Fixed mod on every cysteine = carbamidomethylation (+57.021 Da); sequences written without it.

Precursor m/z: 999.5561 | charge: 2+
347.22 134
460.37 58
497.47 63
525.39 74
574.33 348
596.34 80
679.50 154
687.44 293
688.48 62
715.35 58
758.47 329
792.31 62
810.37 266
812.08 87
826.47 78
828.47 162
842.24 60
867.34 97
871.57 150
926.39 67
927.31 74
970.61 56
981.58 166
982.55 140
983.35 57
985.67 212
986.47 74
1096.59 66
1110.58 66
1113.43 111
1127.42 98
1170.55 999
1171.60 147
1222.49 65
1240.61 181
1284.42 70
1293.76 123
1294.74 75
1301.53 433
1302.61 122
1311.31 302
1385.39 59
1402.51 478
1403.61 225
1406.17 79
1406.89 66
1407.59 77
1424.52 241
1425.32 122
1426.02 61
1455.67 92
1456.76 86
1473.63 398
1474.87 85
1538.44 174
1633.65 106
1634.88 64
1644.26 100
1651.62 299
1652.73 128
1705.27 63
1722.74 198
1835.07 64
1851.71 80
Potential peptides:
1. IGLAGLATMGQNLALNIAEK | secure, 99%
PTMs: none | Calculated monoisotopic mass: 1997.0979 Da | Explained intensity: 78% | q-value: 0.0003 | Protein's organism: Oryza sativa | Observed mass: 1997.098 Da | Residues whose order the peaks leave open: I1-L6
Annotation:
347.22 134 y3+
460.37 58 y4+
497.47 63 ?
525.39 74 b6+
574.33 348 y5+
596.34 80 b7+
679.50 154 b8-H2O+
687.44 293 y6+
688.48 62 y6+ isotope
715.35 58 ?
758.47 329 y7+
792.31 62 ?
810.37 266 b9-H2O+
812.08 87 ?
826.47 78 ?
828.47 162 b9+
842.24 60 ?
867.34 97 b10-H2O+
871.57 150 y8+
926.39 67 ?
927.31 74 ?
970.61 56 ?
981.58 166 ?
982.55 140 ?
983.35 57 ?
985.67 212 y9+
986.47 74 ?
1096.59 66 y10-NH3+
1110.58 66 b12-NH3+
1113.43 111 y10+
1127.42 98 b12+
1170.55 999 y11+
1171.60 147 y11+ isotope
1222.49 65 b13-H2O+
1240.61 181 b13+
1284.42 70 ?
1293.76 123 b14-H2O+
1294.74 75 ?
1301.53 433 y12+
1302.61 122 y12+ isotope
1311.31 302 ?
1385.39 59 ?
1402.51 478 y13+
1403.61 225 y13+ isotope
1406.17 79 ?
1406.89 66 b15-H2O+
1407.59 77 b15-NH3+
1424.52 241 b15+
1425.32 122 b15+ isotope
1426.02 61 ?
1455.67 92 y14-H2O+
1456.76 86 y14-H2O+ isotope
1473.63 398 y14+
1474.87 85 ?
1538.44 174 ?
1633.65 106 b17-H2O+
1634.88 64 ?
1644.26 100 ?
1651.62 299 b17+
1652.73 128 b17+ isotope
1705.27 63 ?
1722.74 198 b18+
1835.07 64 b19-NH3+
1851.71 80 b19+

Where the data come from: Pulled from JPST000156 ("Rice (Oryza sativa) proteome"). The analysed material came from Oryza sativa. Proteolysis was carried out with trypsin. Mass spectrometer used: LTQ Orbitrap. Expect fragment mass errors of up to 0.5 m/z.